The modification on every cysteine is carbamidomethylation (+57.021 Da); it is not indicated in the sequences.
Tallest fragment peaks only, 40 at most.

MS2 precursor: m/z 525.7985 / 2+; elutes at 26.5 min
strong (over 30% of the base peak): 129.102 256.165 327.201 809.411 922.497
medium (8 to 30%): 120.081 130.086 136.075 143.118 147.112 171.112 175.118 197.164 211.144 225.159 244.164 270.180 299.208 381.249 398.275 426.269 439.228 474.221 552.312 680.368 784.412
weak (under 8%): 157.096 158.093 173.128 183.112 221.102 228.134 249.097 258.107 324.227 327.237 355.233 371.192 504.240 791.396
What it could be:
1) KLEQLYTR, 0.99
Modified residues: none | Formula: C47H79N13O14 | Theoretical neutral mass: 1049.5869 Da | Precursor error: -4.3 ppm | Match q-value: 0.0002 | Measured neutral mass: 1049.582 Da | Stretches of unproven order: Y6-T7
Peak assignments: immonium Y (136.08), y_1-NH3 (158.09), y_1 (175.12), b_2-NH3 (225.16), internal-LEQ (371.19), y_3 (439.23), y_4 (552.31), y_5 (680.37), y_6-H2O (791.40), y_6 (809.41), y_7 (922.50)

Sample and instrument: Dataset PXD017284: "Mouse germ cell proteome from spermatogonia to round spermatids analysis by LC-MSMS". Source organism: Mus musculus. Sample conditions: material: male germ cells; fraction: fraction 4. The enzyme used for digestion was trypsin. The fragmentation method was HCD, and the measurements were made on Q Exactive HF.